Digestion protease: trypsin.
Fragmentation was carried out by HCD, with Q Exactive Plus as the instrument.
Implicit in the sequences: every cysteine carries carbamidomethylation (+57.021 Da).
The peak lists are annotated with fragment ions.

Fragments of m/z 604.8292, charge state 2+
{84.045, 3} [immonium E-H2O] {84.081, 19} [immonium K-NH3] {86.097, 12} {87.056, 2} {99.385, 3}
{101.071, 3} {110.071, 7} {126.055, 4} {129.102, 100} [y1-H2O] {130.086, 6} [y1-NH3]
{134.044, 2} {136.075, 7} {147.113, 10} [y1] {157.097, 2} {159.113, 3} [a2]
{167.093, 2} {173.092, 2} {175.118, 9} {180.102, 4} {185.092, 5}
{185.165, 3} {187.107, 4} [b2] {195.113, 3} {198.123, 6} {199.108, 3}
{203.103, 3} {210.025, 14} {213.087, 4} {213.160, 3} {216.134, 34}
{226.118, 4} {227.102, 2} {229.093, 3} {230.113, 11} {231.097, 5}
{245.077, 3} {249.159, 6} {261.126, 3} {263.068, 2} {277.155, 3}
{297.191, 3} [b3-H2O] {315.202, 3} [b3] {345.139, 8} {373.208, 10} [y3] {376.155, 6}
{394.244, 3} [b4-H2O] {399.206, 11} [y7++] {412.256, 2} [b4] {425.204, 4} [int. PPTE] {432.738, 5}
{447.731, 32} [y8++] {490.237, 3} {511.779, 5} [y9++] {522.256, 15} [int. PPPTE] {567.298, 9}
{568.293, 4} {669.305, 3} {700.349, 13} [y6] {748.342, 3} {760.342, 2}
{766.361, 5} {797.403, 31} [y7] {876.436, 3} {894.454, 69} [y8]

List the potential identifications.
{"VSKPPPTEPEK": "99%"}

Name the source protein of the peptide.
Protein piccolo (Pclo, Q9QYX7), residues 970 to 980.

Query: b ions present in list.
b2, b3 and b4.

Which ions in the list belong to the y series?
y1, y3, y6, y7, y8 and y9.